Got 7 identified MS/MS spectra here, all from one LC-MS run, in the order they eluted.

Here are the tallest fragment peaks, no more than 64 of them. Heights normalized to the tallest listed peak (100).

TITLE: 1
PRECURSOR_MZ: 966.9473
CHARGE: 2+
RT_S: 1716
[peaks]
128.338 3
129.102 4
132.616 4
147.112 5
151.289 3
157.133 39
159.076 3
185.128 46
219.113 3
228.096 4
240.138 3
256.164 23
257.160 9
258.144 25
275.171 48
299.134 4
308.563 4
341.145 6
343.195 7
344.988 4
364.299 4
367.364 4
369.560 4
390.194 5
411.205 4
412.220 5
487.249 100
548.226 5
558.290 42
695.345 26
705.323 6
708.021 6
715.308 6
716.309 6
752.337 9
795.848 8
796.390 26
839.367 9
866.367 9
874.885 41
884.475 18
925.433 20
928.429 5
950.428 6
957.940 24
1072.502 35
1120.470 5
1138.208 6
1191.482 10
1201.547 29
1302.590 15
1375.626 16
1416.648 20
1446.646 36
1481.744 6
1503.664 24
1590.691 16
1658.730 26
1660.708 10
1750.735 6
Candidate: AIASSSNTEFETHAPDQK (0.99)
Marked peaks: y1+ 147.112 | y2+ 275.171 | y3+ 390.194 | y4+ 487.249 | y5+ 558.290 | y6+ 695.345 | y7+ 796.390 | y8+ 925.433 | y9+ 1072.502 | y10+ 1201.547 | y11+ 1302.590 | y12+ 1416.648 | y13+ 1503.664 | y13++ 752.337 | y14+ 1590.691 | y14++ 795.848 | y15++ 839.367 | y16++ 874.885 | b2+ 185.128 | b3+ 256.164 | b4+ 343.195 | b14+ 1446.646 | b16+ 1658.730 | y1-H2O+ 129.102 | y2-H2O+ 257.160 | y2-NH3+ 258.144 | y15-NH3+ 1660.708 | y16-NH3++ 866.367 | b5-H2O+ 412.220 | b11-NH3+ 1120.470 | b14-NH3++ 715.308 | a2+ 157.133 | precursor-H2O++ 957.940 | internal-AS 159.076 | internal-PDQ 341.145

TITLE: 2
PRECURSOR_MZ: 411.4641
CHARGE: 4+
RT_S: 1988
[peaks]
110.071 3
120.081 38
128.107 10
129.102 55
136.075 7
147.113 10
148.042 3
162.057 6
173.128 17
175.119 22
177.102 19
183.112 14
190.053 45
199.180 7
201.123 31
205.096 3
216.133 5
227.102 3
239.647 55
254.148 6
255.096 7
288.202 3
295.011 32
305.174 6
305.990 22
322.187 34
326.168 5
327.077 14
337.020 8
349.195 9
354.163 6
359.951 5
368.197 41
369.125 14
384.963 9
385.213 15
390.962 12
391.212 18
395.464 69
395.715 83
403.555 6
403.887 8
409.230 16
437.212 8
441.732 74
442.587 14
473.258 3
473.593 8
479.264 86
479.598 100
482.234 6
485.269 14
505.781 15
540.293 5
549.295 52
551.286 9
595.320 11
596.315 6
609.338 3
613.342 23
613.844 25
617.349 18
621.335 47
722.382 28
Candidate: (ac)-M(ox)EVKSKFGAEFRR (0.99)
Marked peaks: y1+ 175.119 | y3++ 239.647 | y6++ 368.197 | y7++ 441.732 | y8++ 505.781 | y9++ 549.295 | y10++ 613.342 | y10+++ 409.230 | y12+++ 485.269 | b1+ 190.053 | y9-H2O++ 540.293 | b2-CH4SO+ 255.096 | b3-CH4SO+ 354.163 | a1+ 162.057 | precursor-CH4SO++++ 395.464 | imm(F) 120.081 | precursor-CH4SO++++ 13C 395.715 | y10++ 13C 613.844

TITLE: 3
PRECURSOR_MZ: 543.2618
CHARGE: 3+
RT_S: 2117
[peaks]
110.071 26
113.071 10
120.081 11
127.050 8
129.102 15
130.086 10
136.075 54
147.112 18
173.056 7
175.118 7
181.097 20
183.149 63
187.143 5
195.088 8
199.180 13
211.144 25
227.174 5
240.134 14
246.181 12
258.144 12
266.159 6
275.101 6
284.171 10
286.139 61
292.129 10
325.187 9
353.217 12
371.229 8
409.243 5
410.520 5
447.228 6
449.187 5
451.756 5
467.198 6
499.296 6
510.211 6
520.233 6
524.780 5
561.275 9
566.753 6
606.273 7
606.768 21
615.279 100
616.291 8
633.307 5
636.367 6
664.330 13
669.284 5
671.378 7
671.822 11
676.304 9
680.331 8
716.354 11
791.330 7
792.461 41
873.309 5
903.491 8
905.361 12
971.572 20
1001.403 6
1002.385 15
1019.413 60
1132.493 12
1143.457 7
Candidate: GDLLPINNDDNYHK (0.99)
Marked peaks: y1+ 147.112 | y2+ 284.171 | y4+ 561.275 | y5+ 676.304 | y6+ 791.330 | y8+ 1019.413 | y8++ 510.211 | y9+ 1132.493 | y9++ 566.753 | y10++ 615.279 | y11++ 671.822 | b2+ 173.056 | b3+ 286.139 | y1-H2O+ 129.102 | y1-NH3+ 130.086 | y2-H2O+ 266.159 | y8-H2O+ 1001.403 | y8-NH3+ 1002.385 | y10-H2O++ 606.273 | y10-NH3++ 606.768 | a3+ 258.144 | internal-LP-CO 183.149 | internal-LL-CO 199.180 | internal-LP 211.144 | internal-LL 227.174 | internal-PIN 325.187 | internal-PINNDD 669.284 | imm(H) 110.071 | imm(Y) 136.075

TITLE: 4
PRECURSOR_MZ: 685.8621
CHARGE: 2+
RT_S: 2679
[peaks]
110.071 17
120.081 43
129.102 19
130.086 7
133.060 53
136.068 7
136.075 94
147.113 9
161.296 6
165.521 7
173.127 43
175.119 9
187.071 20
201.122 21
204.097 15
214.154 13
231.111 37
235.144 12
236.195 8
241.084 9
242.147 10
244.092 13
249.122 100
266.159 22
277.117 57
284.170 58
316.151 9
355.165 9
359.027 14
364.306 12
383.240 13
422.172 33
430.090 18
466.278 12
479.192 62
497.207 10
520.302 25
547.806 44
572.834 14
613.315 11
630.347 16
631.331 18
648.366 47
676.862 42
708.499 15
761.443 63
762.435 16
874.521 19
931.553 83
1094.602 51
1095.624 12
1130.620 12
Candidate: EFYGLLQHVHK (0.99)
Marked peaks: y1+ 147.113 | y2+ 284.170 | y3+ 383.240 | y4+ 520.302 | y5+ 648.366 | y6+ 761.443 | y7+ 874.521 | y8+ 931.553 | y8++ 466.278 | y9+ 1094.602 | y9++ 547.806 | b2+ 277.117 | b4+ 497.207 | y1-H2O+ 129.102 | y1-NH3+ 130.086 | y2-H2O+ 266.159 | y5-NH3+ 631.331 | b3-H2O+ 422.172 | b4-H2O+ 479.192 | a2+ 249.122 | precursor-H2O++ 676.862 | imm(H) 110.071 | imm(F) 120.081 | imm(Y) 136.075

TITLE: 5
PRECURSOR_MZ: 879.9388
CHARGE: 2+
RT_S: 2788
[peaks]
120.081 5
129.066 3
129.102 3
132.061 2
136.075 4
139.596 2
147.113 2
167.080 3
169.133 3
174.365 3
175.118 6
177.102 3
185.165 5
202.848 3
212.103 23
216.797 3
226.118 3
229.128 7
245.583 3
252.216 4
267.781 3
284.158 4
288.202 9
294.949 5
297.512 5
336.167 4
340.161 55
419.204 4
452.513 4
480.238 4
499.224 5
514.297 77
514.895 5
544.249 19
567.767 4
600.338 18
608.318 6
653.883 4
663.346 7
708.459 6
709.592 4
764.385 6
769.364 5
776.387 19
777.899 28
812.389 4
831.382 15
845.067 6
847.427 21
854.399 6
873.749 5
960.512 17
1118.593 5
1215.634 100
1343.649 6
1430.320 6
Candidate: GFPNQPSALAFDPELR (0.99)
Marked peaks: y1+ 175.118 | y2+ 288.202 | y4+ 514.297 | y6+ 776.387 | y7+ 847.427 | y8+ 960.512 | y11+ 1215.634 | y11++ 608.318 | y14++ 777.899 | b5+ 544.249 | y12-H2O++ 663.346 | a2+ 177.102 | internal-PN 212.103 | internal-QP 226.118 | internal-PNQ 340.161 | imm(F) 120.081

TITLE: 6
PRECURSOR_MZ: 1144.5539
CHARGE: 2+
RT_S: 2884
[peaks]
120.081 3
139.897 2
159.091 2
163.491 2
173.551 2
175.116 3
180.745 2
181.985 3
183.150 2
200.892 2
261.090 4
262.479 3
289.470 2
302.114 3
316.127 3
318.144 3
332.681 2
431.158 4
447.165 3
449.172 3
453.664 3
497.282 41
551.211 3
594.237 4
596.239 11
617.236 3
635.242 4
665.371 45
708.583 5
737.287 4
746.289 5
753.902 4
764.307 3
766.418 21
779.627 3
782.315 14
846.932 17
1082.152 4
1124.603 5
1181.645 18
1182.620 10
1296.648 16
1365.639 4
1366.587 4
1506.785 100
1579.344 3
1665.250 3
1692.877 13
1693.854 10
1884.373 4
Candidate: FSTMEWPIDGGTSLTPAPPQR (0.90)
Marked peaks: y1+ 175.116 | y4+ 497.282 | y6+ 665.371 | y7+ 766.418 | y11+ 1124.603 | y13+ 1296.648 | y15+ 1506.785 | y15++ 753.902 | y16+ 1692.877 | y16++ 846.932 | b5+ 596.239 | b6+ 782.315 | b3-H2O+ 318.144 | b6-H2O+ 764.307 | internal-ME 261.090 | internal-EW 316.127 | internal-MEW 447.165 | internal-STME 449.172 | imm(F) 120.081 | imm(W) 159.091

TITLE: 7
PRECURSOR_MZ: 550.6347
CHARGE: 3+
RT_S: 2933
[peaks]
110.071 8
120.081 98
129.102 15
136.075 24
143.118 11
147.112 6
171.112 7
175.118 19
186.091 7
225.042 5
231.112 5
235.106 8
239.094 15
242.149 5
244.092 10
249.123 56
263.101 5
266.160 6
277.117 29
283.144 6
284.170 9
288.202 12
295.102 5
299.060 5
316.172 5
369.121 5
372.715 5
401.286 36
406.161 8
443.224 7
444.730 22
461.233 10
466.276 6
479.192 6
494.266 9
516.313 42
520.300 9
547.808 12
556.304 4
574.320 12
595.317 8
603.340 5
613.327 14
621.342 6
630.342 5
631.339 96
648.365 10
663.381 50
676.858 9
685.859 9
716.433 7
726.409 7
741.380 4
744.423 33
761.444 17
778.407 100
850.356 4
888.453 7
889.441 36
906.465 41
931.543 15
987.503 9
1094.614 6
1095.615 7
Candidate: KASSSLGLQDFDLLR (0.99)
Marked peaks: y1+ 175.118 | y2+ 288.202 | y3+ 401.286 | y4+ 516.313 | y5+ 663.381 | y6+ 778.407 | y7+ 906.465 | b5+ 461.233 | b6+ 574.320 | b7+ 631.339 | b7++ 316.172 | b8+ 744.423 | b8++ 372.715 | b10+ 987.503 | y7-H2O+ 888.453 | y7-NH3+ 889.441 | y7-H2O++ 444.730 | b5-H2O+ 443.224 | b6-H2O+ 556.304 | b7-H2O+ 613.327 | b8-H2O+ 726.409 | a7+ 603.340 | internal-LG-CO 143.118 | internal-LG 171.112 | internal-DF-CO 235.106 | internal-LQ 242.149 | internal-QD 244.092 | internal-DF 263.101 | imm(F) 120.081
Probable second peptide in the scan: FEEFYGLLQHVHK, 3+, precursor 549.62. Ions: y1+ 147.112 | b2+ 277.117 | y2+ 284.170 | b3+ 406.161 | y4+ 520.300 | y6+ 761.444 | y8+ 931.543 | y9+ 1094.614

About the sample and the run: Organism(s): Homo sapiens. How were the ions fragmented? By HCD.